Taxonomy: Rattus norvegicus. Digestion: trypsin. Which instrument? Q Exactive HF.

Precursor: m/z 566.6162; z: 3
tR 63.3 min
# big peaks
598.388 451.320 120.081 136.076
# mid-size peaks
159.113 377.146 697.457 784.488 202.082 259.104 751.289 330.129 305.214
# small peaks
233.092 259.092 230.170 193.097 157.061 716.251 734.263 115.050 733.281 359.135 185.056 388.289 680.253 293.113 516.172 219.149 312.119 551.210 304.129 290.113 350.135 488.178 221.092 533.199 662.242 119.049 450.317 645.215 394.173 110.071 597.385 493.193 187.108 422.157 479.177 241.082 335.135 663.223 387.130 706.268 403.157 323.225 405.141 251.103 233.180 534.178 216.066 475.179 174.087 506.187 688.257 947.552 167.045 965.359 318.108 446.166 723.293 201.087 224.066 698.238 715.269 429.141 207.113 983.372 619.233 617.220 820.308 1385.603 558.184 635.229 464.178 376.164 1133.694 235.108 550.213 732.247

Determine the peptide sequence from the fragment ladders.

The precursor ion at m/z 566.6162 carries charge 3+, so its neutral mass is 1696.827 Da.

From a start of water plus a proton (19.018), the y ions read from the C-terminal end:
y1 451.320: +432.302 = K(+304.21)
y2 598.388: +147.068 = F
y3 697.457: +99.069 = V
y4 784.488: +87.031 = S
y5 947.552: +163.064 = Y
MH+ minus the last y ion: 750.28 = residues left unassigned

The b ladder begins at 1.007 (a proton) and is read from the N-terminus:
b2 202.082: +201.075 = a gap (could be N + S, in either order)
b3 259.104: +57.022 = G
b5 551.210: +292.106 = a gap (could be E + Y, in either order)
b6 680.253: +129.043 = E
b7 751.289: +71.036 = A

These singly charged ions give only part of the sequence: (201.075 Da)G(292.106 Da)EAYSVFK[+304.2071].

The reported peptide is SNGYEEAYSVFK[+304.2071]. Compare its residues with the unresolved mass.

SN weighs 201.075, for the gap of 201.075.
YE weighs 292.106, for the gap of 292.106.
Total: 1696.827 Da calculated, 1696.827 Da from the precursor.

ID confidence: very strong, 99%
Peak assignments:
  120.081 imm F
  136.076 imm Y
  159.113 internal SV-CO
  174.087 a2
  185.056 b2-NH3
  187.108 internal SV
  193.097 internal GY-CO
  201.087 internal EA
  202.082 b2
  207.113 internal AY-CO
  221.092 internal GY
  233.092 internal YS-H2O
  235.108 internal AY
  241.082 internal EE-H2O
  251.103 internal YS
  259.092 internal EE
  259.104 b3
  293.113 internal YE
  305.214 intact tag
  312.119 internal EEA-H2O
  330.129 internal EEA
  335.135 internal NGY
  350.135 internal GYE
  405.141 b4-NH3
  422.157 internal YEE
  451.320 y1
  464.178 internal NGYE
  479.177 internal GYEE
  493.193 internal YEEA
  533.199 b5-H2O
  534.178 b5-NH3
  551.210 b5
  598.388 y2
  662.242 b6-H2O
  663.223 b6-NH3
  680.253 b6
  697.457 y3
  723.293 a7
  733.281 b7-H2O
  734.263 b7-NH3
  751.289 b7
  784.488 y4
  947.552 y5
  983.372 b9-H2O